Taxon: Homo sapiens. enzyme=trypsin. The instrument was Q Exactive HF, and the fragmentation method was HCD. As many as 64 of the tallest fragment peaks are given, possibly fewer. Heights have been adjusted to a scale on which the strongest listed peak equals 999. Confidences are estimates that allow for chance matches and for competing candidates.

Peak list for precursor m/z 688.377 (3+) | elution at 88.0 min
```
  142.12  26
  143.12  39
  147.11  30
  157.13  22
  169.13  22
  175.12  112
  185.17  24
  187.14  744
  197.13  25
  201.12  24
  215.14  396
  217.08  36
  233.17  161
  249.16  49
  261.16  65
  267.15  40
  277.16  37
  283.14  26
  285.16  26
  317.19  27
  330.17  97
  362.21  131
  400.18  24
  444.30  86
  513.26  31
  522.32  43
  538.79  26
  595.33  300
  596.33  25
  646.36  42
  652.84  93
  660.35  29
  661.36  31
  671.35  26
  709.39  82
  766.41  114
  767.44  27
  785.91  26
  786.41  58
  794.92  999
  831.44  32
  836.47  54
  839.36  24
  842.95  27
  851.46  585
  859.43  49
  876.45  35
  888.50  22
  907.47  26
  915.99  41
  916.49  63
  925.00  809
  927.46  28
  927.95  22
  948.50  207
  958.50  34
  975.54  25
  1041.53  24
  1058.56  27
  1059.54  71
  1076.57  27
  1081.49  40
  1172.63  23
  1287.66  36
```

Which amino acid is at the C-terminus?
Arginine (R).

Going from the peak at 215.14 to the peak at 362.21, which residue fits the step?
The residue mass of phenylalanine (F) is 147.07, which matches the gap of 147.07.

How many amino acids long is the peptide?
A total of 18 residues.

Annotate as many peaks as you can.
175.12  y1+ +R
444.30  y3+ +LR
876.45  y7+
1076.57  y9+ +TV
538.79  y9++
595.33  y10++ +I
652.84  y11++ +D
709.39  y12++ +L
766.41  y13++ +N
794.92  y14++ +G
851.46  y15++ +L
925.00  y16++ +F
215.14  b2+ +TL
362.21  b3+ +F
646.36  b6+ +LGN
859.43  y7-NH3+
958.50  y8-NH3+
1058.56  y9-H2O+
1059.54  y9-NH3+
1172.63  y10-NH3+
1287.66  y11-NH3+
785.91  y14-H2O++
786.41  y14-NH3++
842.95  y15-NH3++
915.99  y16-H2O++
916.49  y16-NH3++
197.13  b2-H2O+
187.14  a2+
201.12  int TV
217.08  int ES
233.17  int LF-CO
261.16  int LF
285.16  int LGN
330.17  int DIT
400.18  int GNLD

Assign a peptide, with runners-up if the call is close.
TLFLGNLDITVTESDLRR
Chance of being right: 0.99